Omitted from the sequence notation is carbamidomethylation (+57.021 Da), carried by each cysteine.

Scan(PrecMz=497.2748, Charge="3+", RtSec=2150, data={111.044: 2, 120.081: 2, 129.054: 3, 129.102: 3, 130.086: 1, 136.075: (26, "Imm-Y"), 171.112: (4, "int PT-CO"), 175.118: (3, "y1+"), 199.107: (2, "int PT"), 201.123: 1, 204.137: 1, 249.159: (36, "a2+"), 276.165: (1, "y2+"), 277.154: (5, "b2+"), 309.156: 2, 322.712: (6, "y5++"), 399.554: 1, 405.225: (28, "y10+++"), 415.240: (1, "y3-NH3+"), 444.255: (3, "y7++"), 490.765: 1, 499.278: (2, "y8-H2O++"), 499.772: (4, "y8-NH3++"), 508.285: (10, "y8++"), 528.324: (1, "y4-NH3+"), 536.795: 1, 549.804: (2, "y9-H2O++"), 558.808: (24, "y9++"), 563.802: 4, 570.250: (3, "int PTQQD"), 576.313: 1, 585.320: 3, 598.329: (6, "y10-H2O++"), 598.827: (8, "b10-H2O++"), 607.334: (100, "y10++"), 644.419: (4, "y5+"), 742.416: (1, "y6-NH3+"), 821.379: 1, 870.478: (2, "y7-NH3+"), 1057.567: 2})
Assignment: YIPTQQDVLRTR (prob. 99%)
Mods: none
Calculated monoisotopic mass: 1488.8049 Da
Precursor mass error: -1.5 ppm
Share of listed intensity explained: 90%
Bond coverage: 7 of 11

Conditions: Sample: Homo sapiens. Fragmentation was carried out by HCD.